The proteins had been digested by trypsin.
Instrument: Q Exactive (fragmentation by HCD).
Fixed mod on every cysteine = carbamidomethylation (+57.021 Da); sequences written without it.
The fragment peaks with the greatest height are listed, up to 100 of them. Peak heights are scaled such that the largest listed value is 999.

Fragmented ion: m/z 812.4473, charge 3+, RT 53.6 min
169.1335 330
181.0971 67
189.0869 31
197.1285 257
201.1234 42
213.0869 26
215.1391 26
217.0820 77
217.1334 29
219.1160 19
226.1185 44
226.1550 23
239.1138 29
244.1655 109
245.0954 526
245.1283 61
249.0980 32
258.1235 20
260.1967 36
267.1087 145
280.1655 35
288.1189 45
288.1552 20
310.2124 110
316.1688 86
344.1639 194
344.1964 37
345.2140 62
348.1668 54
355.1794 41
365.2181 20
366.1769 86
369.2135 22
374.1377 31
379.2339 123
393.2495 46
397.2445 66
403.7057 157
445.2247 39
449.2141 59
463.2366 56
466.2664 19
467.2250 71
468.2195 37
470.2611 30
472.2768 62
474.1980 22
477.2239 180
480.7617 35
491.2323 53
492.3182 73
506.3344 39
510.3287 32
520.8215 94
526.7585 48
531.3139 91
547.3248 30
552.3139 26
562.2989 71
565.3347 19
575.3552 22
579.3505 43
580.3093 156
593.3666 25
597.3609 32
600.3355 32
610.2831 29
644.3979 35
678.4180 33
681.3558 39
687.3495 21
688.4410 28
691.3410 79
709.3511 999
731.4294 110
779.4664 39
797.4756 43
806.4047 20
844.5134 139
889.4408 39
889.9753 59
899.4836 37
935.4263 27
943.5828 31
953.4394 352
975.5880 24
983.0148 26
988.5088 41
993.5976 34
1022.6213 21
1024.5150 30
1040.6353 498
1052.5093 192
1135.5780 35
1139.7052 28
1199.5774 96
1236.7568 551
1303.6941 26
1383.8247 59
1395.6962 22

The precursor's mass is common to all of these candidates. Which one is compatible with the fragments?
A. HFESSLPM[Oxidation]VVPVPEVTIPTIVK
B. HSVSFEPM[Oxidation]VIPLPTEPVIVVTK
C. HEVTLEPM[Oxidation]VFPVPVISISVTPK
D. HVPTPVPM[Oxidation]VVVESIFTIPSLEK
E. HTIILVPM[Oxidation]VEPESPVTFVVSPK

Option C. The b and y ions that match come to 1 for A, 2 for B, 26 for C, 0 for D and 2 for E.

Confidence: 99%
Annotated peaks:
* 709.35 = b6
* 1236.76 = y12
* 245.10 = int PM[Oxidation]
* 1040.64 = y10
* 953.44 = b8
* 169.13 = int PV-CO
* 197.13 = int PV
* 344.16 = int PM[Oxidation]V
* 1052.51 = b9
* 477.22 = b8^2+
* 403.71 = b7^2+
* 580.31 = b5
* 267.11 = b2
* 844.51 = y8
* 731.43 = y7
* 310.21 = int PVI
* 244.17 = y2
* 1199.58 = b10
* 520.82 = y10^2+
* 531.31 = y5
* 366.18 = b3
* 691.34 = b6-H2O
* 562.30 = b5-H2O
* 467.23 = b4
* 397.24 = int PVIS
* 345.21 = y3
* 245.13 = int FP
* 1383.82 = y13
* 449.21 = b4-H2O
* 348.17 = b3-H2O
* 491.23 = int PM[Oxidation]VF
* 526.76 = b9^2+
* 393.25 = int PVPV
* 201.12 = int VT
* 355.18 = b6^2+
* 988.51 = b9-CH4SO
* 681.36 = a6
* 506.33 = int PVPVI
* 889.44 = b8-CH4SO
* 468.22 = b8-H2O^2+
* 344.20 = int VFP
* 644.40 = y6
* 1135.58 = b10-CH4SO
* 249.10 = b2-H2O
* 597.36 = int PVISIS
* 510.33 = int PVISI
* 374.14 = int EPM[Oxidation]
* 943.58 = y9
* 1024.52 = a9
* 217.13 = int FP-CO
* 239.11 = a2
* 1139.71 = y11
* 935.43 = b8-H2O
* 215.14 = int TL
* 552.31 = a5
* 593.37 = int PVPVIS
* 226.16 = y2-H2O
* 1395.70 = b12
* 1022.62 = y10-H2O
* 687.35 = int PM[Oxidation]VFPV
* 806.40 = b7
* 288.16 = int SIS